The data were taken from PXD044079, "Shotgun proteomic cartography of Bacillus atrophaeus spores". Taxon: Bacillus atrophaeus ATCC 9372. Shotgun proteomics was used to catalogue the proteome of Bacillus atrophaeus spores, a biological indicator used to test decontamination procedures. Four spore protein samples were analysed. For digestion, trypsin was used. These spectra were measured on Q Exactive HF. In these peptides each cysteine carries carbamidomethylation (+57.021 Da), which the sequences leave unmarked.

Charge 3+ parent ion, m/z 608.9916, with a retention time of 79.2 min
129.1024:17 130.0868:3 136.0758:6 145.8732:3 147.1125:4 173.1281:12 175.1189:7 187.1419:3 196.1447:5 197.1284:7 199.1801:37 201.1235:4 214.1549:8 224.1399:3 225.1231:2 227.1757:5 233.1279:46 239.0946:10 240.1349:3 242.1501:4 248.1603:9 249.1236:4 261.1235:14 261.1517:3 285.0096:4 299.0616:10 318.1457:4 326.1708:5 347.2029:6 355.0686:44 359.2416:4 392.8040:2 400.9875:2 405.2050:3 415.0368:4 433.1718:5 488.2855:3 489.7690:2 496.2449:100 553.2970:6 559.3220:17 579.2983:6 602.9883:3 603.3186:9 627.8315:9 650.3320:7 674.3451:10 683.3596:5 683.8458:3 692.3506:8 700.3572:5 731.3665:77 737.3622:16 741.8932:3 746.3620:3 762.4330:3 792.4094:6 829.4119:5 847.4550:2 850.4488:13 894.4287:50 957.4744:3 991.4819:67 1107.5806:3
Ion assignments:
ion	m/z
y1	147.1125
y2	248.1603
y5	579.2983
y6	650.3320
y7	737.3622
y8	850.4488
y9 2+	489.7690
y10	1107.5806
y11 2+	627.8315
y12 2+	692.3506
y13 2+	741.8932
y14 2+	792.4094
b2	242.1501
y1-H2O	129.1024
y1-NH3	130.0868
y12-NH3 2+	683.8458
b2-H2O	224.1399
b2-NH3	225.1231
b3-NH3	326.1708
b5-H2O	553.2970
b6-H2O	700.3572
b7-H2O	829.4119
a2	214.1549
prec-H2O 3+	602.9883
prec-NH3 3+	603.3186
Candidates, best first:
* QLTVEFEKLSATTETK: 99%
Modifications: none; Elemental formula: C80H133N19O29; Calculated monoisotopic mass: 1823.9517 Da; Precursor mass error: +0.7 ppm; Backbone bonds with an ion: 12 of 15; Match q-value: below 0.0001; Protein: Phage protein (BATR1942_03660, A0ABN3ZBW3); Location: 72-87; Species: Bacillus atrophaeus; Residues whose order the peaks leave open: Q1-L2, T12-E14